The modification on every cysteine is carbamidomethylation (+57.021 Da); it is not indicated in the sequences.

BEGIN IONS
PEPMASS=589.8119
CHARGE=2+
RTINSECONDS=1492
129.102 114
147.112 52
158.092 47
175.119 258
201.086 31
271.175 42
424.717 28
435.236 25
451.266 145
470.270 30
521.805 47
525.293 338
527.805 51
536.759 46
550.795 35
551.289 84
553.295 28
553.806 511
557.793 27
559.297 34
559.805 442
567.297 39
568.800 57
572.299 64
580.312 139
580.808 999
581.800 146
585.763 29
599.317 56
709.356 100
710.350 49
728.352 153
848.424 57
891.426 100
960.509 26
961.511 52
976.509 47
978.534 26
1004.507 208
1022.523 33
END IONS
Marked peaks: 158.092 [y1-NH3], 175.119 [y1], 201.086 [b2], 271.175 [y2-NH3], 424.717 [y6-NH3²⁺], 451.266 [y3], 470.270 [b4], 525.293 [y8²⁺], 580.312 [y4], 580.808 [precursor-H2O²⁺], 599.317 [b5], 709.356 [y5], 710.350 [b6-H2O], 728.352 [b6], 848.424 [y6-NH3], 891.426 [b7], 960.509 [y7-H2O], 961.511 [y7-NH3], 976.509 [a8], 978.534 [y7], 1004.507 [b8]
First choice: EALREEYLR
Reliability: high, 99%
Chemical formula: C51H83N15O17 | Error: +0.1 ppm | Backbone bonds with an ion: 7 of 8 | Measured neutral mass: 1177.609 Da

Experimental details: Recorded for this sample: run type: standard. MS2 fragmentation method: HCD. Sample: chemically synthesised peptides.